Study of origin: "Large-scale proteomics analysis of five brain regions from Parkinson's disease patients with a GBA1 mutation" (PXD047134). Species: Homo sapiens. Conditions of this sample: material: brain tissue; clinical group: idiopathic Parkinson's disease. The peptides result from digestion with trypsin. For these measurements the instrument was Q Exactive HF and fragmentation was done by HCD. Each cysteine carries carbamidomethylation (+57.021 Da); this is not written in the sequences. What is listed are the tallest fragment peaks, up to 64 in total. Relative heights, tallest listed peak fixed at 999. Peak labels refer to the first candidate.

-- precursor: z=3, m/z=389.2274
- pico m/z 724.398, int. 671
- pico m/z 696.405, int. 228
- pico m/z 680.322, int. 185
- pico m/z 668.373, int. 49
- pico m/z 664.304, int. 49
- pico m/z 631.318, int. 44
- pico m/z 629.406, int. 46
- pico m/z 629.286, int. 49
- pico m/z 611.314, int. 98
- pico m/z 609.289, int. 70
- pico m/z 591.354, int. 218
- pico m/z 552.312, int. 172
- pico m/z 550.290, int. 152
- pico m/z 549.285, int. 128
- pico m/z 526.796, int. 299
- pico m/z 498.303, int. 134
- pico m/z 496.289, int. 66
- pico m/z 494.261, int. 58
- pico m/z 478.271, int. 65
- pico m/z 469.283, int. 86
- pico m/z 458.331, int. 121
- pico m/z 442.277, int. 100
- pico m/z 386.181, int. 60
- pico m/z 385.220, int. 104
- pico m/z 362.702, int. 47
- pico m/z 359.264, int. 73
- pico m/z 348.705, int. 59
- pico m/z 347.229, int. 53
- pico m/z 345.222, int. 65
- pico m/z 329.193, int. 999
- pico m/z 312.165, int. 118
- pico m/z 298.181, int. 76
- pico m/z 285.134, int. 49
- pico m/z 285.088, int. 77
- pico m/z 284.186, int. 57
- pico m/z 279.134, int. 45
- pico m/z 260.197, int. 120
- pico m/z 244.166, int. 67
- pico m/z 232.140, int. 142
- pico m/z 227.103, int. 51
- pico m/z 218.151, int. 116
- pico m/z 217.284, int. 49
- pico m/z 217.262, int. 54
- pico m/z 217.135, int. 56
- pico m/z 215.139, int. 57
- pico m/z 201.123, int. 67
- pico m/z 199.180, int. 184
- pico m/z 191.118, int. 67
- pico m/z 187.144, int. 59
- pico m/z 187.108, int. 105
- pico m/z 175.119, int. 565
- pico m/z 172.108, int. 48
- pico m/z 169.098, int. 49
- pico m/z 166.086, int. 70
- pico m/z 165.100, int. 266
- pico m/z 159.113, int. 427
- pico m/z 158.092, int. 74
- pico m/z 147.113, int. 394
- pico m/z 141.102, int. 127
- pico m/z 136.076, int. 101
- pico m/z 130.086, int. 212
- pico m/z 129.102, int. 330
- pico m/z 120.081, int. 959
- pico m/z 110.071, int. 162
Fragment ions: 175.119: y1, 232.140: y2, 329.193: y3, 165.100: y3^2, 442.277: y4, 668.373: y6, 469.283: y8^2, 526.796: y9^2, 385.220: b3, 498.303: b4, 298.181: b5^2, 724.398: b6, 362.702: b6^2, 158.092: y1-NH3, 312.165: y3-NH3, 201.123: a2, 696.405: a6, 494.261: PEIPG internal, 496.289: RLPE internal
Matches:
1) IDRLPEIPGR (99%)
Mods: none; Molecular formula: C51H88N16O15; Calculated monoisotopic mass: 1164.6615 Da; Error: -1.0 ppm; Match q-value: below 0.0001; Species: Homo sapiens; Measured neutral mass: 1164.660 Da